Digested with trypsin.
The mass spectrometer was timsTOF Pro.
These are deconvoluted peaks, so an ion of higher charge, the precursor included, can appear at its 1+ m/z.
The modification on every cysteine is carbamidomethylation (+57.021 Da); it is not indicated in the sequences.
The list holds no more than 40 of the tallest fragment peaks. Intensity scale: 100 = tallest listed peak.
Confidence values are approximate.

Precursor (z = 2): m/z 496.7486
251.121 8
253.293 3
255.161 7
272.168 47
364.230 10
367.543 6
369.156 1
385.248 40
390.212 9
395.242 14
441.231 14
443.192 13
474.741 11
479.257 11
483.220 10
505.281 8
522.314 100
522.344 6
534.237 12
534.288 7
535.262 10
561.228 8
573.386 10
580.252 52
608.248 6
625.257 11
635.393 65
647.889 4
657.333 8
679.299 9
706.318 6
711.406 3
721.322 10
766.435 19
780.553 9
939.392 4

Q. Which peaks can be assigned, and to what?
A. 272.168 is y2 | 364.230 is internal LHL | 385.248 is y3 | 441.231 is y7(2+) | 505.281 is y4-NH3 | 522.314 is y4 | 580.252 is a5 | 608.248 is b5 | 635.393 is y5 | 721.322 is b6 | 766.435 is y6

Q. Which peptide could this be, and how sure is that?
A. [Gln->pyro-Glu]-QDMLHLPR (prob. 99%)